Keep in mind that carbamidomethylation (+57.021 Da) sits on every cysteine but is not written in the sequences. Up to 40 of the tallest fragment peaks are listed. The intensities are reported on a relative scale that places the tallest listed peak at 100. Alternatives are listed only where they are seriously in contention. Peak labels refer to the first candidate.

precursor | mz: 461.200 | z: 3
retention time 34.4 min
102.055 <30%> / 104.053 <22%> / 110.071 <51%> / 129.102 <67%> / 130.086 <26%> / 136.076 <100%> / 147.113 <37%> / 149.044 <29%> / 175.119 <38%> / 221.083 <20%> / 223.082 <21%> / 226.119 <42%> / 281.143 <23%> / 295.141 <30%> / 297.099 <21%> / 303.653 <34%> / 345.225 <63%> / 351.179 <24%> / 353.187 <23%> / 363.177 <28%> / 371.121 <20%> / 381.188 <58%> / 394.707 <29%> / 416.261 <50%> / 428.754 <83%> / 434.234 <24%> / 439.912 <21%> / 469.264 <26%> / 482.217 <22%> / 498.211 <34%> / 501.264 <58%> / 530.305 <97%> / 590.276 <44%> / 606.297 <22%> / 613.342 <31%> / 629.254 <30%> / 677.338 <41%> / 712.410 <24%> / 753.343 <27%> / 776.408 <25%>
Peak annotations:
136.076,imm(Y)
129.102,y1-H2O+
110.071,imm(H)
590.276,y5+
147.113,y1+
629.254,b5+
102.055,imm(E)
753.343,y6+
130.086,y1-NH3+
351.179,b3+
104.053,imm(M)
482.217,b4+
Call: VHNMM[Oxidation]YENAEK
Conf.: low, 55%
Could also be: VHNM[Oxidation]MYENAEK - low, 45%
Too few site-determining ions to place the modification firmly.
Neutral mass: 1380.578 Da
Likely interfering peptide: KDHPQVM[Oxidation]NAAVR [z=3] - y1+ 175.119, y3+ 345.225, b3+ 381.188, y4+ 416.261, y5+ 530.305, b5+ 606.297, y6+ 677.338, y7+ 776.408

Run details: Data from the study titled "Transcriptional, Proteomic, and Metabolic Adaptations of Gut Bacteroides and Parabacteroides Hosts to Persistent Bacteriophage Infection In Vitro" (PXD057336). Proteins were digested with trypsin. The instrument in this experiment was Orbitrap Exploris 480; ions were fragmented by HCD.